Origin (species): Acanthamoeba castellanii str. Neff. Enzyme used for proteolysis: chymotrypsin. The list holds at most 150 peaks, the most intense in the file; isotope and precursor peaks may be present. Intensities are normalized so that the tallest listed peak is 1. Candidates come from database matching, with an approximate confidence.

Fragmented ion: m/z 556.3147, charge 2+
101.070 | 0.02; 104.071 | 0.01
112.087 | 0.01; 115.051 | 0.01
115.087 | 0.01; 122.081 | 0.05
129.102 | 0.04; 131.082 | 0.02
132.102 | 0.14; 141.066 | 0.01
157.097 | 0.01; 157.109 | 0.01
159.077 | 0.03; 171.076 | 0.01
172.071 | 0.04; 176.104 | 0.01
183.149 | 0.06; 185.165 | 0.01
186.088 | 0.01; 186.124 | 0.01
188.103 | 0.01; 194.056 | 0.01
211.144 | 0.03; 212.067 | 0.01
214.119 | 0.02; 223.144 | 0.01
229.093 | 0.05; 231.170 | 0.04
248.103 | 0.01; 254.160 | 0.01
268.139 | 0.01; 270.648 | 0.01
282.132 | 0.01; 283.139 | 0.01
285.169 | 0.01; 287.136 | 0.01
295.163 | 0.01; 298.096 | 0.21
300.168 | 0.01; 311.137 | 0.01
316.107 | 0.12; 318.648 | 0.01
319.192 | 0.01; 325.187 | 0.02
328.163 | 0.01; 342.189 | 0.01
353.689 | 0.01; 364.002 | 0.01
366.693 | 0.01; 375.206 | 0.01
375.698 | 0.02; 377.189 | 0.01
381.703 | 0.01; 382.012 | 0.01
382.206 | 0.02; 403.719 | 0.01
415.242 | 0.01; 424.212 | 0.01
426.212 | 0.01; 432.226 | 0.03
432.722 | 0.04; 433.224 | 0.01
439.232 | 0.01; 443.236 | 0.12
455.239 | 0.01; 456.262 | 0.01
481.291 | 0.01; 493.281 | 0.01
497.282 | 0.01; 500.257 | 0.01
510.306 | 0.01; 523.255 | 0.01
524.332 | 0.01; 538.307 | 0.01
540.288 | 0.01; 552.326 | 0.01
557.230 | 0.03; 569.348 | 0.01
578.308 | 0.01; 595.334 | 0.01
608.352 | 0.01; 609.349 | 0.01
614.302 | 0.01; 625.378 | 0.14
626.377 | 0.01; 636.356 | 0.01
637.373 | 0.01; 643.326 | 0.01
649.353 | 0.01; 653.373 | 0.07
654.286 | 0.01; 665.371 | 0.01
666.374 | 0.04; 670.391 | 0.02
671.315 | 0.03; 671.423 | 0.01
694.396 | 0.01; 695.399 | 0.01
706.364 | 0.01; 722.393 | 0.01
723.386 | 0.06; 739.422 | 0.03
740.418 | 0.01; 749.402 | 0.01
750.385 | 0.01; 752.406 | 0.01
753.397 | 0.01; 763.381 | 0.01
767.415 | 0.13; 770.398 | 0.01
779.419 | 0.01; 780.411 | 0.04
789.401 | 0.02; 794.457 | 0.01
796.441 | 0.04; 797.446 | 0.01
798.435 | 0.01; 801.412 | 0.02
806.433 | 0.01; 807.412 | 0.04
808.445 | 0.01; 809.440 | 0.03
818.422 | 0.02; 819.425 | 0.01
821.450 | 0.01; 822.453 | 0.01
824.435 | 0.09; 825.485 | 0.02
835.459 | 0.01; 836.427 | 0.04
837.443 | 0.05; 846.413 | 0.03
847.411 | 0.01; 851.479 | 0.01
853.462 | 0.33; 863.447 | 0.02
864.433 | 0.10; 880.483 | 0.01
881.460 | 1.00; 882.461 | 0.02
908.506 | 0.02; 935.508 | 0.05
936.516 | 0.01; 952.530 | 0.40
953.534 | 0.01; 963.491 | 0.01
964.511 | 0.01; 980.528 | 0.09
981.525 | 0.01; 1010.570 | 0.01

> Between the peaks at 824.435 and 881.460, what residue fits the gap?
The gap is 57.025, which matches glycine (G), residue mass 57.021.

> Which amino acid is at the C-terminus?
Leucine or isoleucine, symbol L/I.

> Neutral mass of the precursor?
1110.615 Da [(m/z − 1.00728) × 2].

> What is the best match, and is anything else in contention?
TGQRPLNGGVL
Confidence: almost certain

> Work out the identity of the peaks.
  132.102 y1
  231.170 y2
  825.485 y8
  1010.570 y10
  159.077 b2
  287.136 b3
  443.236 b4
  540.288 b5
  270.648 b5^2
  653.373 b6
  767.415 b7
  824.435 b8
  881.460 b9
  980.528 b10
  497.282 y10-17^2
  141.066 b2-18
  426.212 b4-17
  523.255 b5-17
  749.402 b7-18
  750.385 b7-17
  375.206 b7-18^2
  375.698 b7-17^2
  806.433 b8-18
  807.412 b8-17
  403.719 b8-18^2
  863.447 b9-18
  864.433 b9-17
  432.226 b9-18^2
  432.722 b9-17^2
  963.491 b10-17
  131.082 a2
  415.242 a4
  625.378 a6
  739.422 a7
  796.441 a8
  853.462 a9
  952.530 a10
  115.051 internal GG
  129.102 internal GV-28
  157.097 internal GV
  172.071 internal NG
  183.149 internal PL-28
  186.088 internal GQ
  211.144 internal PL
  214.119 internal GGV
  229.093 internal NGG
  254.160 internal RP
  285.169 internal QR
  325.187 internal PLN
  328.163 internal NGGV
  342.189 internal GQR
  382.206 internal PLNG
  439.232 internal PLNGG
  481.291 internal RPLN
  101.070 imm. Q
  112.087 imm. R-17
  433.224 b9-17^2+i
  626.377 a6+i
  797.446 a8+i
  882.461 b9+i
  953.534 a10+i
  981.525 b10+i

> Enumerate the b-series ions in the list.
b2, b3, b4, b5, b6, b7, b8, b9 and b10.